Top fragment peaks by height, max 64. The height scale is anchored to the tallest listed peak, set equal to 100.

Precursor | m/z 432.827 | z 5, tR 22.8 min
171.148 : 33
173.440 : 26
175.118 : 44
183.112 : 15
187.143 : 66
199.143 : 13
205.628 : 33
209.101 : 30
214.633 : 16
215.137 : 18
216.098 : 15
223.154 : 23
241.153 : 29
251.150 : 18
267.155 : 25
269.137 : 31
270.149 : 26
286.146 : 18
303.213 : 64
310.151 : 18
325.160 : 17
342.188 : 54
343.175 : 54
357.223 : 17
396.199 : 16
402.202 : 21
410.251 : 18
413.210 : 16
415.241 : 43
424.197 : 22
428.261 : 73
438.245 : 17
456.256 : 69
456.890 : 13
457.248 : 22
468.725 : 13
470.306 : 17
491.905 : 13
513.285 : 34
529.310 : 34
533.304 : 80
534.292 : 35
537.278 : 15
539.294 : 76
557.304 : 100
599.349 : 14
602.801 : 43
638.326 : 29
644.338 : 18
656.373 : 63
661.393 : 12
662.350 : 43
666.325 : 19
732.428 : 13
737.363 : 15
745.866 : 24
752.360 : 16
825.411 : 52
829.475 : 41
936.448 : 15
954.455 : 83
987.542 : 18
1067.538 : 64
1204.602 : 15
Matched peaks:
175.118 y1
303.213 y2
533.304 y4
267.155 y4++
662.350 y5
825.411 y6
413.210 y6++
954.455 y7
1067.538 y8
1204.602 y9
602.801 y9++
402.202 y9+++
638.326 y10++
745.866 y12++
286.146 b2
343.175 b3
456.256 b4
557.304 b5
644.338 y5-H2O
936.448 y7-H2O
468.725 y7-H2O++
737.363 y12-NH3++
325.160 b3-H2O
438.245 b4-H2O
539.294 b5-H2O
270.149 b5-H2O++
428.261 a4
529.310 a5
187.143 int IT-CO
215.137 int IT
216.098 int NT
223.154 int HI-CO
251.150 int HI
310.151 int TAH
424.197 int NTAH
Candidate sequences:
1) ERGITINTAHIEYETEKR (0.99)
Modified residues: none | Elemental formula: C92H150N28O32 | Theoretical neutral mass: 2159.0971 Da | Intensity explained: 65% | Backbone bonds with an ion: 14 of 17 | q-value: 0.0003 | Protein: Elongation factor Tu (tuf, Q8R603) | Position in protein: 58-75 | Neutral mass: 2159.099 Da | Order not shown by the fragments: E1-R2, N7-T8, T15-E16

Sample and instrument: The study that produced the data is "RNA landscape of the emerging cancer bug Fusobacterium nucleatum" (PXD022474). Species sampled: Fusobacterium nucleatum subsp. nucleatum ATCC 23726. Sample details: strain: ATCC 23726. Digested with trypsin. Run on Orbitrap Fusion, fragmented with HCD.